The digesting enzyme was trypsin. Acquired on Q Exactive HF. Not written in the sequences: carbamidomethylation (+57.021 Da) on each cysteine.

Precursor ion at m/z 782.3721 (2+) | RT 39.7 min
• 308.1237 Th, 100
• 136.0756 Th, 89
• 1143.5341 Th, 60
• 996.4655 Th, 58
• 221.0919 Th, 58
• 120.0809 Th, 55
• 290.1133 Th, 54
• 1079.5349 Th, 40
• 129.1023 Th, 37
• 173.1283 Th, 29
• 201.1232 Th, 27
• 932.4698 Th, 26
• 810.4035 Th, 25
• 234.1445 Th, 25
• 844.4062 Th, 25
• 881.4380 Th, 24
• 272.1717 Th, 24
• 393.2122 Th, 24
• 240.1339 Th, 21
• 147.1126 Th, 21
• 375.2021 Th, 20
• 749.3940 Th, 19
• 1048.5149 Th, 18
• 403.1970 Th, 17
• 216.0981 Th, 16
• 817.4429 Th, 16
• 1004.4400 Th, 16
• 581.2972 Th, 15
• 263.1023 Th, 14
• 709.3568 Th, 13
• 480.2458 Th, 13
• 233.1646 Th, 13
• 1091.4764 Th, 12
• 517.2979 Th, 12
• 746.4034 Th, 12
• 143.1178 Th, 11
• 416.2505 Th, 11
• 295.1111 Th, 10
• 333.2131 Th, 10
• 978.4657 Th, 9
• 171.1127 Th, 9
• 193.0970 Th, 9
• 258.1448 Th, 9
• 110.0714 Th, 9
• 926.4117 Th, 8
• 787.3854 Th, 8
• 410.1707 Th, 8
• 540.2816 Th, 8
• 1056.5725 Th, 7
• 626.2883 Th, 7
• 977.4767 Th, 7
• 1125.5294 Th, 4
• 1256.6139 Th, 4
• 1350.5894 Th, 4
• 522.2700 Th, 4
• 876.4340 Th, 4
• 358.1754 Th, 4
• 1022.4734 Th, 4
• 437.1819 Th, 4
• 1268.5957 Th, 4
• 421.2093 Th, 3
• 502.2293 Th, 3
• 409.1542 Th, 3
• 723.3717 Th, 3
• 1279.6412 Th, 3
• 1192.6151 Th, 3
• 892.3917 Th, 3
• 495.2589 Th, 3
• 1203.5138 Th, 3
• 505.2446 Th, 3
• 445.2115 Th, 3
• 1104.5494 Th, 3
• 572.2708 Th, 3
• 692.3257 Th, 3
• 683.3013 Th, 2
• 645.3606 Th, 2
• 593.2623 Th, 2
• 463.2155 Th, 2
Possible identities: {"YGSLFDATQTM[+15.9949]VSK": "99%"}
Mods: oxidation on M11
Precursor error: +0.6 ppm
Share of listed intensity explained: 75%
Ions assigned: 120.0809 [imm F], 129.1023 [y1-H2O], 136.0756 [imm Y], 147.1126 [y1], 173.1283 [internal SL-CO], 193.0970 [a2], 201.1232 [internal SL], 221.0919 [b2], 234.1445 [y2], 240.1339 [internal GSL-H2O], 258.1448 [internal GSL], 263.1023 [internal FD], 290.1133 [b3-H2O], 308.1237 [b3], 333.2131 [y3], 393.2122 [a4], 403.1970 [b4-H2O], 416.2505 [y4-CH4SO], 421.2093 [b4], 463.2155 [internal SLFD], 480.2458 [y4], 517.2979 [y5-CH4SO], 572.2708 [y10(2+)], 581.2972 [y5], 645.3606 [y6-CH4SO], 683.3013 [b6], 692.3257 [y6-NH3], 709.3568 [y6], 746.4034 [y7-CH4SO], 810.4035 [y7], 817.4429 [y8-CH4SO], 881.4380 [y8], 932.4698 [y9-CH4SO], 996.4655 [y9], 1079.5349 [y10-CH4SO], 1125.5294 [y10-H2O], 1143.5341 [y10], 1192.6151 [y11-CH4SO], 1256.6139 [y11]